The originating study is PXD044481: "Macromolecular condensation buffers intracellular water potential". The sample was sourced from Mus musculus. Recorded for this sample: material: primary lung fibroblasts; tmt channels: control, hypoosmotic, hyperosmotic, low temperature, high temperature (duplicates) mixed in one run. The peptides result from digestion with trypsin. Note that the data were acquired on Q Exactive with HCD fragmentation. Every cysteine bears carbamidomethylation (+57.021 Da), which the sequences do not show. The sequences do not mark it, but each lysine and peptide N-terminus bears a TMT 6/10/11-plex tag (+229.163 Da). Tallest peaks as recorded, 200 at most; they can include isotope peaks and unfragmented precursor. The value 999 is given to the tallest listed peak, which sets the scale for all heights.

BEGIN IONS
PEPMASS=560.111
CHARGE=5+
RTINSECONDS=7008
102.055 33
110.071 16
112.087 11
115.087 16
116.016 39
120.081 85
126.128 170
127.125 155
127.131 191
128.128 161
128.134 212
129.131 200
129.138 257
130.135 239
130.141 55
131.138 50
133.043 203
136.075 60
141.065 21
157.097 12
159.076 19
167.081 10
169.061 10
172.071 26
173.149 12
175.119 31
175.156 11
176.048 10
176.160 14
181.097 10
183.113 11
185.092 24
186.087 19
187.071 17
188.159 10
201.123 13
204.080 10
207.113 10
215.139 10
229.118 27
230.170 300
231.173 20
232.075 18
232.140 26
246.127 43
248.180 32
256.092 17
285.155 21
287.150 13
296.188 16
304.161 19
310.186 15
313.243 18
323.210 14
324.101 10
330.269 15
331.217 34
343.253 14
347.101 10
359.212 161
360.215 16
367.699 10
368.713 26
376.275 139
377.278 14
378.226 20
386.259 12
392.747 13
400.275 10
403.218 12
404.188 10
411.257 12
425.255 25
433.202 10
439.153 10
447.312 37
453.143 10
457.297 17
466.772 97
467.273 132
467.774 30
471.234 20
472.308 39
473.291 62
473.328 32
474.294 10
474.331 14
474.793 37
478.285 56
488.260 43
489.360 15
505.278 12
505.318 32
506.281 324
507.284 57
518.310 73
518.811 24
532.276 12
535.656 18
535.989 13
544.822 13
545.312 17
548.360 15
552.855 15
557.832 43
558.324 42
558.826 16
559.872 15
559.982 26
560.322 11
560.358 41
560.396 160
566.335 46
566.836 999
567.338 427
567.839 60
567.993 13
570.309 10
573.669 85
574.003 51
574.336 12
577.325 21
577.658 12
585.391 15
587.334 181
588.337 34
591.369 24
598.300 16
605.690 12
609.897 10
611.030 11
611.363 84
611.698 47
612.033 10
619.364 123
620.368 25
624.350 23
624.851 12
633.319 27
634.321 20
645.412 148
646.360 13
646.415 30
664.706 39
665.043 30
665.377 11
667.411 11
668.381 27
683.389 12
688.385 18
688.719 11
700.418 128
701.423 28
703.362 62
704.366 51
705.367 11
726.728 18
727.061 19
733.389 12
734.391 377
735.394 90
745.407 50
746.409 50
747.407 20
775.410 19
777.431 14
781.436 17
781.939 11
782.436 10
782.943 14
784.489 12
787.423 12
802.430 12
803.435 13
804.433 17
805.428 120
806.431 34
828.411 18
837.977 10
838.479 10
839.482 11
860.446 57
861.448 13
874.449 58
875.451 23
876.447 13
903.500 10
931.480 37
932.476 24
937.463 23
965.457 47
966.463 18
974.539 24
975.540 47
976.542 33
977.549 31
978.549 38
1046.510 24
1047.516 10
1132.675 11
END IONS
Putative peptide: EFIDACLNKDPSFRPTAK
Posterior probability: 0.99
Other candidates: n/a
PTMs: only the fixed ones
Chemical formula: C117[13C]12H205N28[15N]3O35S
Theoretical neutral mass: 2795.5249 Da
Intensity explained: 74%
Bond coverage: 16 of 17
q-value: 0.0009
Taxon: Mus musculus
Measured neutral mass: 2795.519 Da
Order not fixed by the main ion series: F13-R14
Assignments: 376.28: y1, 447.31: y2, 548.36: y3, 645.41: y4, 323.21: y4 2+, 474.79: y6 2+, 518.31: y7 2+, 1132.68: y8, 566.84: y8 2+, 378.23: y8 3+, 624.35: y9 2+, 535.66: y10 3+, 573.67: y11 3+, 611.36: y12 3+, 664.71: y13 3+, 688.39: y14 3+, 726.73: y15 3+, 359.21: b1, 506.28: b2, 619.36: b3, 734.39: b4, 805.43: b5, 965.46: b6, 784.49: y5-NH3, 392.75: y5-NH3 2+, 557.83: y8-H2O 2+, 558.32: y8-NH3 2+, 787.42: b5-H2O, 331.22: a1, 478.29: a2, 591.37: a3, 777.43: a5, 937.46: a6, 157.10: int PS-CO, 159.08: int DA-CO, 167.08: int PS-H2O, 185.09: int PS, 187.07: int DA, 201.12: int ID-CO, 204.08: int AC-CO, 229.12: int ID, 232.08: int AC, 347.10: int DAC, 472.31: int NK, 473.29: int KD, 488.26: int PSFR, 585.39: int LNK, 587.33: int NKD, 700.42: int LNKD, 102.06: immonium E, 112.09: immonium R-NH3, 120.08: immonium F, 133.04: immonium C(cam), 230.17: tag ion, 126.13: reporter, 127.13: reporter, 127.13: reporter, 128.13: reporter, 128.13: reporter, 129.13: reporter, 129.14: reporter, 130.14: reporter, 130.14: reporter, 131.14: reporter, 231.17: tag ion 13C, 360.22: b1 13C, 377.28: y1 13C, 474.29: int KD 13C, 507.28: b2 13C, 518.81: y7 2+ 13C, 535.99: y10 3+ 13C, 558.83: y8-NH3 2+ 13C, 567.34: y8 2+ 13C, 567.84: y8 2+ 13C2, 574.00: y11 3+ 13C, 574.34: y11 3+ 13C2, 588.34: int NKD 13C, 611.70: y12 3+ 13C, 612.03: y12 3+ 13C2, 620.37: b3 13C, 624.85: y9 2+ 13C, 646.42: y4 13C, 665.04: y13 3+ 13C, 665.38: y13 3+ 13C2, 688.72: y14 3+ 13C, 701.42: int LNKD 13C, 727.06: y15 3+ 13C, 735.39: b4 13C, 806.43: b5 13C, 966.46: b6 13C
Likely interfering peptide: SLDTASVDLCIKPK [z=4] - 473.33: y2, 545.31: b3, 646.36: b4, 804.43: b6, 903.50: b7